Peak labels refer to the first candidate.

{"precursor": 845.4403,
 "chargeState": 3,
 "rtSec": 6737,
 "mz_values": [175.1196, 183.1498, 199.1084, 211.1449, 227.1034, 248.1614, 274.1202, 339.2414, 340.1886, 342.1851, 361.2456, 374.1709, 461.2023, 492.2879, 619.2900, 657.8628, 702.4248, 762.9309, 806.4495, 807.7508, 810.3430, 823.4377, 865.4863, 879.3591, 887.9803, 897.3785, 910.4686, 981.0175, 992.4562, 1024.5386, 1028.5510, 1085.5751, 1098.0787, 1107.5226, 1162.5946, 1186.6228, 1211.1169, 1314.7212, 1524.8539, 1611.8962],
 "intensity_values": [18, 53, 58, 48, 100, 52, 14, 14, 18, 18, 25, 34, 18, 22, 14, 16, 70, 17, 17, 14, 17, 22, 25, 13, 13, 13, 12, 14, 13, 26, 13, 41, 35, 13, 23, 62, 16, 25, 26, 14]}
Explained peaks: 248.1614 -> y2, 361.2456 -> y3, 492.2879 -> y4, 702.4248 -> y6, 865.4863 -> y7, 1028.5510 -> y8, 1085.5751 -> y9, 1186.6228 -> y10, 1314.7212 -> y11, 657.8628 -> y11 2+, 1524.8539 -> y13, 762.9309 -> y13 2+, 1611.8962 -> y14, 806.4495 -> y14 2+, 887.9803 -> y15 2+, 981.0175 -> y16 2+, 1024.5386 -> y17 2+, 1098.0787 -> y18 2+, 1162.5946 -> y19 2+, 1211.1169 -> y20 2+, 807.7508 -> y20 3+, 211.1449 -> b2, 340.1886 -> b3, 1107.5226 -> b9, 992.4562 -> b8-H2O, 183.1498 -> a2, 199.1084 -> internal PE-CO, 227.1034 -> internal PE, 274.1202 -> internal SW, 339.2414 -> internal PIK, 342.1851 -> internal PLM, 374.1709 -> internal PEF, 461.2023 -> internal PEFS
Peptide: IPEFSWYSPIKTGYYPLMLTK
Confidence: 99%
Also possible: nothing close
Calculated mass: 2533.2967 Da | Cleavages seen: 18 of 20 | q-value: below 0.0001

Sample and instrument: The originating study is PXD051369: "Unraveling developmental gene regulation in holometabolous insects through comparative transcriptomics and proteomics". The sample originates from Bombyx mori. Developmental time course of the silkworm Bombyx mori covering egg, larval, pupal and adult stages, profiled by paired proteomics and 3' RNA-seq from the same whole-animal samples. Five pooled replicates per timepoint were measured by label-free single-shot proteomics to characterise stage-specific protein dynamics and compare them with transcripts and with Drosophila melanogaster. Sample conditions: material: whole animal; time: pupa, day 3 post-pupation; stage: pupa. The digestion used trypsin. The mass spectrometer used was Orbitrap Exploris 480, with HCD as the fragmentation method.